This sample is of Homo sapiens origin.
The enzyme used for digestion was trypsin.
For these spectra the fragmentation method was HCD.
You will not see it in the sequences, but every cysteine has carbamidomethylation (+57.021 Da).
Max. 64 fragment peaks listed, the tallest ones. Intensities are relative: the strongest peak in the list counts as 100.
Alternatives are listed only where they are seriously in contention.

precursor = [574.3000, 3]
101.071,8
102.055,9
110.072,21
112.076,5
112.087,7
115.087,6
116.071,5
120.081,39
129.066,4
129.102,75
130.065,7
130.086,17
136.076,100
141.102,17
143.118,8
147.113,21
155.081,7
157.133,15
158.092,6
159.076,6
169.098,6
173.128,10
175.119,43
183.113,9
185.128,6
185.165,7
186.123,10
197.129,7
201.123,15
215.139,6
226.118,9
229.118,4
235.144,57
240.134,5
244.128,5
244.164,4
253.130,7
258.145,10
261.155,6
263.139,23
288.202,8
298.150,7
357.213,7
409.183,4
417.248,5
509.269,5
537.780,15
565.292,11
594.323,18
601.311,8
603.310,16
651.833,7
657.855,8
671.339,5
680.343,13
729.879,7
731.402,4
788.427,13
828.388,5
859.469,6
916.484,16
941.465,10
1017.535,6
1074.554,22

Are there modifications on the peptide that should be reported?
Yes, the following: deamidation on N5.

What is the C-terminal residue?
The residue is arginine (R).

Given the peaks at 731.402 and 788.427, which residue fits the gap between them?
It works out to 57.025, which fits glycine (G) (residue mass 57.021).

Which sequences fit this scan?
#1 VYVGN[Deamidated]LGTGAGKGELER [near certain]

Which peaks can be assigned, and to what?
GA-CO internal	101.071
immonium E	102.055
immonium R-NH3	112.087
GA internal	129.066
immonium Y	136.076
y1-NH3	158.092
GT internal	159.076
y1	175.119
GK internal	186.123
N[Deamidated]L-CO internal	201.123
N[Deamidated]L internal	229.118
a2	235.144
b2	263.139
y3	417.248
y10^2	509.269
y11^2	537.780
y12^2	594.323
y5	603.310
y13^2	651.833
y14-H2O^2	671.339
y14^2	680.343
y15^2	729.879
y6	731.402
y7	788.427
y8	859.469
y9	916.484
y10	1017.535
y11	1074.554

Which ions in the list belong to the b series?
b2.